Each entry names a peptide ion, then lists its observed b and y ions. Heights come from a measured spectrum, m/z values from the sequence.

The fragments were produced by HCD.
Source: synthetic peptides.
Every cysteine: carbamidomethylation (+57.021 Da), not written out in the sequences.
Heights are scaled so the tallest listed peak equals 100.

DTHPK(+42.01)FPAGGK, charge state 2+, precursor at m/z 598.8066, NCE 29
147.11 = 5 <y1>,
204.13 = 6 <y2>,
261.16 = 11 <y3>,
332.19 = 2 <y4>,
354.14 = 36 <b3>,
422.24 = 23 <y8(2+)>,
429.25 = 25 <y5>,
490.77 = 45 <y9(2+)>,
541.29 = 20 <y10(2+)>,
576.31 = 13 <y6>,
621.30 = 6 <b5>,
746.42 = 6 <y7>,
768.37 = 14 <b6>,
843.47 = 100 <y8>,
936.46 = 6 <b8>,
980.53 = 2 <y9>,
993.48 = 3 <b9>,
1050.50 = 4 <b10>

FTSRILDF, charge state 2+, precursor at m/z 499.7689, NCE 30
166.09 = 100 <y1>,
249.12 = 20 <b2>,
281.11 = 48 <y2>,
417.23 = 10 <b7(2+)>,
492.26 = 12 <b4>,
605.34 = 13 <b5>,
663.38 = 6 <y5>,
718.42 = 48 <b6>,
750.41 = 98 <y6>,
833.45 = 68 <b7>,
851.46 = 66 <y7>

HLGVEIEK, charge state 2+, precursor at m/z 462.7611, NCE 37
147.11 = 45 <y1>,
251.15 = 100 <b2>,
276.16 = 28 <y2>,
308.17 = 15 <b3>,
389.24 = 22 <y3>,
407.24 = 35 <b4>,
518.28 = 18 <y4>,
536.28 = 78 <b5>,
617.35 = 2 <y5>,
649.37 = 20 <b6>,
674.37 = 35 <y6>,
778.41 = 2 <b7>,
787.46 = 18 <y7>

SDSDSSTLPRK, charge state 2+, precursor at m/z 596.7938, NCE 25
147.11 = 4 <y1>,
203.07 = 21 <b2>,
290.10 = 8 <b3>,
394.73 = 19 <y7(2+)>,
400.27 = 43 <y3>,
405.13 = 20 <b4>,
452.25 = 9 <y8(2+)>,
492.16 = 8 <b5>,
495.76 = 100 <y9(2+)>,
513.35 = 16 <y4>,
553.28 = 9 <y10(2+)>,
579.19 = 6 <b6>,
614.40 = 37 <y5>,
680.24 = 5 <b7>,
701.43 = 25 <y6>,
788.46 = 36 <y7>,
793.32 = 7 <b8>,
903.49 = 10 <y8>,
990.52 = 17 <y9>,
1046.47 = 3 <b10>

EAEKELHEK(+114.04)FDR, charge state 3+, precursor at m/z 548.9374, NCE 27
175.12 = 100 <y1>,
201.09 = 27 <b2>,
290.15 = 17 <y2>,
404.70 = 14 <y5(2+)>,
419.21 = 27 <b7(2+)>,
437.21 = 28 <y3>,
473.23 = 61 <y6(2+)>,
483.73 = 13 <b8(2+)>,
529.77 = 81 <y7(2+)>,
594.29 = 66 <y8(2+)>,
658.34 = 99 <y9(2+)>,
679.35 = 59 <y4>,
700.35 = 18 <b6>,
722.86 = 100 <y10(2+)>,
735.85 = 60 <b11(2+)>,
758.38 = 40 <y11(2+)>,
808.39 = 94 <y5>,
837.41 = 16 <b7>

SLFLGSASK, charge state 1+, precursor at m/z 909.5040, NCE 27
234.14 = 21 <y2>,
305.18 = 22 <y3>,
348.19 = 56 <b3>,
392.21 = 46 <y4>,
449.24 = 100 <y5>,
461.28 = 20 <b4>,
562.32 = 53 <y6>,
676.37 = 16 <b7>,
709.39 = 54 <y7>,
763.40 = 14 <b8>

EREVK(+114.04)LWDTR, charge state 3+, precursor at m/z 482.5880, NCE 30
175.12 = 6 <y1>,
276.17 = 37 <y2>,
286.15 = 2 <b2>,
289.14 = 3 <y4(2+)>,
345.68 = 3 <y5(2+)>,
378.70 = 7 <b5(2+)>,
391.19 = 46 <y3>,
415.19 = 8 <b3>,
435.25 = 3 <b6(2+)>,
466.75 = 3 <y6(2+)>,
514.26 = 26 <b4>,
528.29 = 4 <b7(2+)>,
577.27 = 100 <y4>,
658.86 = 2 <y9(2+)>,
690.36 = 50 <y5>,
756.40 = 17 <b5>,
869.48 = 7 <b6>,
932.49 = 2 <y6>

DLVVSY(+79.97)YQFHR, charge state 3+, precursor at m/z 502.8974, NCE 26
175.12 = 9 <y1>,
229.12 = 41 <b2>,
312.18 = 5 <y2>,
328.19 = 12 <b3>,
459.25 = 9 <y3>,
497.20 = 7 <y6(2+)>,
540.72 = 63 <y7(2+)>,
587.30 = 3 <y4>,
590.25 = 100 <y8(2+)>,
639.79 = 62 <y9(2+)>,
750.37 = 8 <y5>,
993.40 = 4 <y6>,
1080.43 = 24 <y7>

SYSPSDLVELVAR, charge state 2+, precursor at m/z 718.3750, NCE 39
175.12 = 39 <y1>,
246.16 = 18 <y2>,
251.10 = 58 <b2>,
338.13 = 8 <b3>,
345.22 = 13 <y3>,
458.31 = 49 <y4>,
549.81 = 7 <y10(2+)>,
587.35 = 73 <y5>,
686.42 = 80 <y6>,
799.50 = 78 <y7>,
914.53 = 57 <y8>,
1001.56 = 100 <y9>,
1098.62 = 98 <y10>,
1185.65 = 44 <y11>